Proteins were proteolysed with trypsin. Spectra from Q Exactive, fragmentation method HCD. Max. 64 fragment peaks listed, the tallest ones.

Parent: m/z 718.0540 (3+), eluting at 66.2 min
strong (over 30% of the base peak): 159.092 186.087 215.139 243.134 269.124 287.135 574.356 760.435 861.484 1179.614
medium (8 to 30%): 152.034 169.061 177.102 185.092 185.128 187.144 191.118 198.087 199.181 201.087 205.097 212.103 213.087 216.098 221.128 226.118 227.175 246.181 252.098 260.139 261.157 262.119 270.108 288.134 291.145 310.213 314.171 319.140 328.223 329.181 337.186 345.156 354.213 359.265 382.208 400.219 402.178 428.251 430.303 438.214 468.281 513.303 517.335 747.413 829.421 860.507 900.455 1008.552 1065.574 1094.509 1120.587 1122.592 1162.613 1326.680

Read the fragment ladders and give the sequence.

A neutral mass of 2151.140 Da follows from the precursor at m/z 718.0540 with charge 3+.

Stepping through the y ions from the C-terminus, beginning from water plus a proton (19.018):
y2 246.181: +227.163 = possibly K + V (order not shown)
y3 359.265: +113.084 = L/I
y4 430.303: +71.038 = A
y5 517.335: +87.032 = S
y6 574.356: +57.021 = G
y7 760.435: +186.079 = W
y8 861.484: +101.049 = T
y9 1008.552: +147.068 = F
y10 1065.574: +57.022 = G
y11 1122.592: +57.018 = G
y12 1179.614: +57.022 = G
y13 1326.680: +147.066 = F
What remains between the final y ion and the whole peptide (MH+)? 825.47 = a gap of unknown composition

Reading from the N-terminal end, the b series starts at a proton (1.007):
b2 186.087: +185.080 = possibly A + N, or G + Q (order not shown)
b3 287.135: +101.048 = T
b4 400.219: +113.084 = L/I
b5 513.303: +113.084 = L/I

Given the precursor mass, the b ion at 513.303 and the y ion at 1326.680 break bonds that are 313.17 apart: a gap of unknown composition

From these steps alone: <gap 185.080>TLL<gap 313.17>FGGGFTWGSAL<gap 227.163>. Read L as L or I.

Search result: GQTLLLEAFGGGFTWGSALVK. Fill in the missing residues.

The gap of 185.080 is GQ, calculated 185.080.
The gap of 313.17 is LEA, calculated 313.164.
The gap of 227.163 is VK, calculated 227.163.
The peptide's calculated mass is 2151.136 Da.

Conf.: 0.99
Labelled peaks: 159.092 W immonium, 169.061 b2-NH3, 177.102 int FG-CO, 185.128 int AL, 186.087 b2, 187.144 int TL-CO, 198.087 int GSA-H2O, 199.181 int LL-CO, 201.087 int EA, 205.097 int FG, 215.139 int TL, 216.098 int GSA, 227.175 int LL, 243.134 int LE, 246.181 y2, 260.139 int TW-CO, 262.119 int FGG, 269.124 b3-H2O, 270.108 b3-NH3, 287.135 b3, 288.134 int TW, 310.213 int TLL-H2O, 314.171 int LEA, 319.140 int FGGG, 328.223 int TLL, 329.181 int GSAL, 345.156 int TWG, 359.265 y3, 382.208 b4-H2O, 400.219 b4, 402.178 int WGSA, 430.303 y4, 513.303 b5, 517.335 y5, 574.356 y6, 760.435 y7, 861.484 y8, 1008.552 y9, 1065.574 y10, 1122.592 y11, 1179.614 y12, 1326.680 y13